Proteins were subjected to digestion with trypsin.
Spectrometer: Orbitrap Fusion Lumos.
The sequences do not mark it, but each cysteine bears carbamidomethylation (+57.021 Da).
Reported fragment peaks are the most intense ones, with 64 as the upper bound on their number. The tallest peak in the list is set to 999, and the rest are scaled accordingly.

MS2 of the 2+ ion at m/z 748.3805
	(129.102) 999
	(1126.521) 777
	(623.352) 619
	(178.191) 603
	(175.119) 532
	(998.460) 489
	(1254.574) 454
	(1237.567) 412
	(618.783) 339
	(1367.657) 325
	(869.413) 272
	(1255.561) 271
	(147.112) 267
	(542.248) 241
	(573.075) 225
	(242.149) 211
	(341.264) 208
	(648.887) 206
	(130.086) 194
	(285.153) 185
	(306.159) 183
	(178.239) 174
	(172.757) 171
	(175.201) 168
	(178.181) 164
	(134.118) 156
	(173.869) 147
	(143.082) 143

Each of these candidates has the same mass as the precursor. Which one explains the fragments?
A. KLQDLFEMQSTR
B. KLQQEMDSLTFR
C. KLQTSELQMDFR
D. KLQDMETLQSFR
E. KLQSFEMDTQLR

Answer: B

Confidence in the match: 99%
Annotation:
| m/z | ion |
|---|---|
| 175.119 | y1 |
| 623.352 | y5 |
| 869.413 | y7 |
| 998.460 | y8 |
| 1126.521 | y9 |
| 1254.574 | y10 |
| 1367.657 | y11 |
| 618.783 | y10-H2O^2+ |
| 242.149 | LQ internal |